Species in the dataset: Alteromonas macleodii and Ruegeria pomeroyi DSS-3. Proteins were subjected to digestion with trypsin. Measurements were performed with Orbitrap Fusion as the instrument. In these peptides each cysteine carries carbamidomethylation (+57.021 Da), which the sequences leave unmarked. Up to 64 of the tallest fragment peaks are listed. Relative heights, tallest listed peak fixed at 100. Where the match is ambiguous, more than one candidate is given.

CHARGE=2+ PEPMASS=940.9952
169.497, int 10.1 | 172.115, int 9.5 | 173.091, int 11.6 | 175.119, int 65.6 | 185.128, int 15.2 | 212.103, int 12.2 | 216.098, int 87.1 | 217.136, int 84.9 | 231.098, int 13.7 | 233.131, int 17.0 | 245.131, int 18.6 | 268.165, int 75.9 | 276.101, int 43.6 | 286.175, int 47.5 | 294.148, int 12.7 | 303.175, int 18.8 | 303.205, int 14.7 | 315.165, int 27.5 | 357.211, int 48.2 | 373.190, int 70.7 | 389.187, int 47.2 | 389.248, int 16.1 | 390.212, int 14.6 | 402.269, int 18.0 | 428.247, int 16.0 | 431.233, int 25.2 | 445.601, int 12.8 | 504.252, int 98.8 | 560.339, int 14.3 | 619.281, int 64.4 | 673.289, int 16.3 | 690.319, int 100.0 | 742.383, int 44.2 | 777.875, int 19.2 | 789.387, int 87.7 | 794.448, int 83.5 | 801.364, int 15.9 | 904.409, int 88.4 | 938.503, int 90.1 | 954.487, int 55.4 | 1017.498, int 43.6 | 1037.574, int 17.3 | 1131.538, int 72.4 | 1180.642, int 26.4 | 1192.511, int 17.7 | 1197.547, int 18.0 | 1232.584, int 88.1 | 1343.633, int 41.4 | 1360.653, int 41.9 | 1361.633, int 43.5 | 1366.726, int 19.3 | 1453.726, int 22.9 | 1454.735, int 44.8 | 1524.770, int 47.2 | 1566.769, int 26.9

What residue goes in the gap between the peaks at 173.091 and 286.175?
The separation is 113.084, consistent with leucine or isoleucine (L/I) at residue mass 113.084.

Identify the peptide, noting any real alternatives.
ATLAASGELLCPHSAVGVK [0.99]

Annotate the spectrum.
216.098: int(ASG); 794.448: y8; 268.165: b3-H2O; 954.487: y9; 357.211: b4; 286.175: b3; 1524.770: y15; 315.165: int(SAVG); 1180.642: y11; 1453.726: y14; 1366.726: y13; 402.269: y4; 428.247: b5; 303.205: y3; 560.339: y6; 173.091: b2
Likely also present: MIQM[+15.9949]QTNLDVADNSGAR (2+), giving 175.119: y1; 245.131: b2; 303.175: y3; 373.190: b3; 504.252: y5; 619.281: y6; 789.387: y8; 904.409: y9; 1131.538: y11; 1232.584: y12